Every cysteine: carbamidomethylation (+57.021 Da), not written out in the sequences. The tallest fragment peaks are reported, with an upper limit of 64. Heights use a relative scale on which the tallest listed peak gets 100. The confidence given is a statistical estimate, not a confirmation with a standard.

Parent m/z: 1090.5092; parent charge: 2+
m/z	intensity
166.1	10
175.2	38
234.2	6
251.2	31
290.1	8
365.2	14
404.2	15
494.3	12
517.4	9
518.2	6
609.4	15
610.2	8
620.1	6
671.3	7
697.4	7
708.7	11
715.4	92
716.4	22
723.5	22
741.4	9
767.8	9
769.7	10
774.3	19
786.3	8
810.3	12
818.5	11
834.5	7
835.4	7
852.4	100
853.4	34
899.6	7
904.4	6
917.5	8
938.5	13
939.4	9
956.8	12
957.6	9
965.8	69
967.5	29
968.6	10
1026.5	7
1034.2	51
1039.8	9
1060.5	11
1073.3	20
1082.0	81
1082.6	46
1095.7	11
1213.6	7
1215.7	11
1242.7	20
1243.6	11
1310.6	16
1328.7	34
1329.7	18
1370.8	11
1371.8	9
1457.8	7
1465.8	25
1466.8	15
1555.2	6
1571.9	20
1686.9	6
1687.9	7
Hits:
  IHNEDNSQFKDHPTLNDR, 0.99
Mods: none; Chemical formula: C91H138N30O33; Calculated mass: 2179.0043 Da; Share of listed intensity explained: 78%; Backbone bonds with an ion: 16 of 17; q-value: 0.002; Organism: Homo sapiens; Residues whose order the peaks leave open: P13-T14
Fragment assignments: y(1) at 175.2, y(2) at 290.1, y(3) at 404.2, y(4) at 517.4, y(6) at 715.4, y(7) at 852.4, y(8) at 967.5, y(9) at 1095.7, y(10) at 1242.7, y(11) at 1370.8, y(12) at 1457.8, y(13) at 1571.9, y(13)²⁺ at 786.3, y(14) at 1686.9, y(16)²⁺ at 965.8, y(17)²⁺ at 1034.2, b(2) at 251.2, b(3) at 365.2, b(4) at 494.3, b(5) at 609.4, b(6) at 723.5, b(8) at 938.5, b(10) at 1213.6, b(11) at 1328.7, b(12) at 1465.8, y(6)-H2O at 697.4, y(7)-H2O at 834.5, y(15)-H2O²⁺ at 899.6, b(2)-NH3 at 234.2, b(11)-H2O at 1310.6, parent-H2O²⁺ at 1082.0, b(5) isotope at 610.2, y(6) isotope at 716.4, y(7) isotope at 853.4, b(8) isotope at 939.4, y(8) isotope at 968.6, y(10) isotope at 1243.6, b(11) isotope at 1329.7, y(11) isotope at 1371.8, b(12) isotope at 1466.8, y(14) isotope at 1687.9

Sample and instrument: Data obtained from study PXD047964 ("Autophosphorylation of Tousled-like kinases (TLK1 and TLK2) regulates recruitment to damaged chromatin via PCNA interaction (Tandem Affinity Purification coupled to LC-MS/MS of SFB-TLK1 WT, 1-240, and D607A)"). The sample is from Homo sapiens. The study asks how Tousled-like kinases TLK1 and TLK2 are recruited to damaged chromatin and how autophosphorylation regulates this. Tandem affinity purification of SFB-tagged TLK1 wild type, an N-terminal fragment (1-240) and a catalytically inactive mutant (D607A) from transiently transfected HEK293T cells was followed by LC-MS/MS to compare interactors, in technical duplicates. Conditions of this sample: strain: HEK293T; material: cells; treatment: tandem affinity purification with SFB-TLK1 bait; extract: streptavidin and S-protein affinity purified complexes. The protease here was trypsin. Spectra were acquired on Orbitrap Fusion Lumos. Expect fragment mass errors of up to 0.5 m/z.